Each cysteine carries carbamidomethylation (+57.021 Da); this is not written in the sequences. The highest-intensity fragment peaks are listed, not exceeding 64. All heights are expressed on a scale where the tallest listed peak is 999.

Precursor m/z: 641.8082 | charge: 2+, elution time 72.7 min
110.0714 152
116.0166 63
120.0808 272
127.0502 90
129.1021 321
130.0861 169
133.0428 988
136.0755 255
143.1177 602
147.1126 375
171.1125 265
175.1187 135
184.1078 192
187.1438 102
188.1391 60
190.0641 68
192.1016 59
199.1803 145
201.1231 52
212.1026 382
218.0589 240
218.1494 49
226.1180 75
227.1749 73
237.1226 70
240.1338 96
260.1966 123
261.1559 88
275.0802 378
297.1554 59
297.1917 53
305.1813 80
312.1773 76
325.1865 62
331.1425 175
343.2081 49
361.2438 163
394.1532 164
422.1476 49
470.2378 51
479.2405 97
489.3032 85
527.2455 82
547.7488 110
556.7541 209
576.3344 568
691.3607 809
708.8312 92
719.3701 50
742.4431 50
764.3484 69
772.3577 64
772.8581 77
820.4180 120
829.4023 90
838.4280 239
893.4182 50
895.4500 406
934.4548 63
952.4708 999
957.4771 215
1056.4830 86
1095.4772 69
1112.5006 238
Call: GLCGGFN[Deamidated]SQTIK
Chance of being right: 99%
Modified residues: deamidation on N7
Formula: C54H87N15O19S
Calculated mass: 1281.6023 Da
Error: -0.4 ppm
Bonds covered: 10 of 11
Explained peaks:
110.0714 152 ?
116.0166 63 ?
120.0808 272 imm(F)
127.0502 90 ?
129.1021 321 y1-H2O
130.0861 169 y1-NH3
133.0428 988 imm(C(cam))
136.0755 255 ?
143.1177 602 a2
147.1126 375 y1
171.1125 265 b2
175.1187 135 ?
184.1078 192 ?
187.1438 102 ?
188.1391 60 ?
190.0641 68 int. CG-CO
192.1016 59 ?
199.1803 145 ?
201.1231 52 ?
212.1026 382 ?
218.0589 240 int. CG
218.1494 49 ?
226.1180 75 ?
227.1749 73 ?
237.1226 70 ?
240.1338 96 ?
260.1966 123 y2
261.1559 88 ?
275.0802 378 int. CGG
297.1554 59 ?
297.1917 53 ?
305.1813 80 ?
312.1773 76 ?
325.1865 62 ?
331.1425 175 b3
343.2081 49 ?
361.2438 163 y3
394.1532 164 ?
422.1476 49 int. CGGF
470.2378 51 ?
479.2405 97 ?
489.3032 85 y4
527.2455 82 ?
547.7488 110 y10-H2O²⁺
556.7541 209 y10²⁺
576.3344 568 y5
691.3607 809 y6
708.8312 92 ?
719.3701 50 ?
742.4431 50 ?
764.3484 69 ?
772.3577 64 ?
772.8581 77 ?
820.4180 120 y7-H2O
829.4023 90 ?
838.4280 239 y7
893.4182 50 ?
895.4500 406 y8
934.4548 63 y9-H2O
952.4708 999 y9
957.4771 215 ?
1056.4830 86 ?
1095.4772 69 y10-NH3
1112.5006 238 y10

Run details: Sample details: organism: microbial mat metagenome (Epsilon- and Gammaproteobacteria); material: filamentous microbial biofilm; setting: shallow-water marine gas vent, about 3 m depth; extract: total protein, Laemmli buffer and urea, in-gel trypsin digest; method: label-free nanoLC-MS/MS, C18, Q Exactive HF, data-dependent acquisition. The digest was prepared with trypsin.